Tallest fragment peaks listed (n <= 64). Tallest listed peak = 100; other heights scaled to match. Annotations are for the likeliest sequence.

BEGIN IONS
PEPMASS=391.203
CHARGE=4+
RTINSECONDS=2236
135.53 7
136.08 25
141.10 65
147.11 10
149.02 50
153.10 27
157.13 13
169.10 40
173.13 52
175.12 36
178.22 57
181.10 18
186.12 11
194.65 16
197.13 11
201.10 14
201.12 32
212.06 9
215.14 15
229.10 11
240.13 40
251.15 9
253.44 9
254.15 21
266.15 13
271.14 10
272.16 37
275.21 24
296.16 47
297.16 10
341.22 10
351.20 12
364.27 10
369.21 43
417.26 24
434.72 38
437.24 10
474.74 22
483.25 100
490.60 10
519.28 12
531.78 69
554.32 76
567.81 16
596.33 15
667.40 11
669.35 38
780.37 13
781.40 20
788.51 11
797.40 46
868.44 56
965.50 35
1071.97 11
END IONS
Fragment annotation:
  483.25 y7 2+
  554.32 y3
  531.78 y8 2+
  141.10 int AP-CO
  868.44 y6
  173.13 a2
  797.40 y5
  369.21 b4
  169.10 int AP
  434.72 y6 2+
  669.35 y4
  272.16 b3
  175.12 y1
  965.50 y7
  201.12 b2
  417.26 y2
  474.74 y7-NH3 2+
  254.15 b3-H2O
  781.40 precursor 2+
  201.10 int PM-CO
  780.37 y5-NH3
  351.20 b4-H2O
  229.10 int PM
  341.22 a4
  297.16 int PAQ
Likeliest peptide: TVAPMPPAQDHK(gg)R (prob. 0.99)
PTMs: a diglycine remnant of ubiquitin on K12; Calculated mass: 1560.7831 Da; Protein match: Trifunctional purine biosynthetic protein adenosine-3 (GART, P22102); Residues: 208-220

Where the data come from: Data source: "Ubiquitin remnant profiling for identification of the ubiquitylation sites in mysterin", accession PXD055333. This sample is of Homo sapiens origin. Protein cleavage by trypsin. Instrument used: Orbitrap Fusion Lumos. Fragmentation used: HCD.